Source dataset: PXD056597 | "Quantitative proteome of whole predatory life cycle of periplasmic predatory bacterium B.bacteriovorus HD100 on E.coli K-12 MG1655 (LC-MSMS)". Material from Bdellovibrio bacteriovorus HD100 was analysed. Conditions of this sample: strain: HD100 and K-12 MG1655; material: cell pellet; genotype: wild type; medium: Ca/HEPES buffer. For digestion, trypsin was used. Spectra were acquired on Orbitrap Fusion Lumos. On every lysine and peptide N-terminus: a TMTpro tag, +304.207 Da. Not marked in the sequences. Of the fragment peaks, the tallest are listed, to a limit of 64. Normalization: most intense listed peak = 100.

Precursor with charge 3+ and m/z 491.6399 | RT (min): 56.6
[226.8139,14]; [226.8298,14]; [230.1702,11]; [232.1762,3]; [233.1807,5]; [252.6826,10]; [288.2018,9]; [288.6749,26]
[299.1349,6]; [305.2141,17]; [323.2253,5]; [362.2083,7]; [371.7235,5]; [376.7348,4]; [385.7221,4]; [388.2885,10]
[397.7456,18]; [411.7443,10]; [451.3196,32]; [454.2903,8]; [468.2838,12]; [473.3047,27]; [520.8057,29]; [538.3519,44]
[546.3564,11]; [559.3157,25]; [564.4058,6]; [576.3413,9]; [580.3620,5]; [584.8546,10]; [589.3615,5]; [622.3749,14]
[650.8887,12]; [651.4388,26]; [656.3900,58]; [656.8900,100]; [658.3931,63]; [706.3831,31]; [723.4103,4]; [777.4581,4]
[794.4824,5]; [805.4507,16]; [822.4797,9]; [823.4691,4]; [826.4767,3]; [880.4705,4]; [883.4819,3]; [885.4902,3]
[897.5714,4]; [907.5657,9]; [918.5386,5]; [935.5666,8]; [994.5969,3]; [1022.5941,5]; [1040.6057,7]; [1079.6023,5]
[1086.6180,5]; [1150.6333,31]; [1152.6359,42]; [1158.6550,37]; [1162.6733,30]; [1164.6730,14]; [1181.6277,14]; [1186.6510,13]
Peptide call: RDFVLSK, secure
Modified residues: only the fixed ones | Calculated mass: 1471.9008 Da | Precursor error: -2.0 ppm | Bonds covered: 5 of 6 | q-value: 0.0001 | From protein: YbbR-like domain-containing protein (Bd1930, Q6MLS5) | Protein positions: 34-40 | Organism: Bdellovibrio bacteriovorus
Annotated peaks: 538.35 is y2, 451.32 is y1, 706.38 is b3-NH3, 651.44 is y3, 288.67 is b2++, 559.32 is b2-NH3, 305.21 is tag ion, 805.45 is b4-NH3, 468.28 is b5++, 411.74 is b4++, 907.57 is a5, 576.34 is b2, 822.48 is b4, 935.57 is b5, 362.21 is b3++, 1022.59 is b6, 794.48 is a4, 918.54 is b5-NH3, 897.57 is y5, 723.41 is b3, 994.60 is y6-H2O